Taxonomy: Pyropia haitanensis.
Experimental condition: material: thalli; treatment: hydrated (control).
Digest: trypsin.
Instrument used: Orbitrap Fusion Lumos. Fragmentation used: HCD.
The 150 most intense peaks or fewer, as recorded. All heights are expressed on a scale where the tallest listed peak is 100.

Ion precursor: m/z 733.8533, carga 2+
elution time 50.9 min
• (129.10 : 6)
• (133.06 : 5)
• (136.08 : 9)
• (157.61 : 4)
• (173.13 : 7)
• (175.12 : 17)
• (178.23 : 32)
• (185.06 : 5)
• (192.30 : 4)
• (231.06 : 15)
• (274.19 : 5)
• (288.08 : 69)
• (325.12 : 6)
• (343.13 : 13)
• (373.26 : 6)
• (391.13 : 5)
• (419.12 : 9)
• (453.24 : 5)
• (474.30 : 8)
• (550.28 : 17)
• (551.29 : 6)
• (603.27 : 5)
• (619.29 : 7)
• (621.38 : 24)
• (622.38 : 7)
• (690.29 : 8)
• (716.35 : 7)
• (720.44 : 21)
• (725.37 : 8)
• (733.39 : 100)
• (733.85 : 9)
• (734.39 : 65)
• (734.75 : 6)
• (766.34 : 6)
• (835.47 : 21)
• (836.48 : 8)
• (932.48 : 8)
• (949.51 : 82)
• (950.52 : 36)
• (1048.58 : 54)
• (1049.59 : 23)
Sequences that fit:
- DDGMVNDVFTVVR	99%
Chemical formula: C62H99N17O22S
Monoisotopic mass: 1465.6871 Da
Bond coverage: 11 of 12
From protein: Uncharacterized protein (I4F81_003829, A0ACC3BU13)
Observed mass: 1465.692 Da
Assignments: 175.12: y1, 231.06: b2, 274.19: y2, 288.08: b3, 373.26: y3, 419.12: b4, 474.30: y4, 621.38: y5, 622.38: y5 iso1, 720.44: y6, 733.85: prec^2, 835.47: y7, 836.48: y7 iso1, 932.48: y8-NH3, 949.51: y8, 950.52: y8 iso1, 1048.58: y9, 1049.59: y9 iso1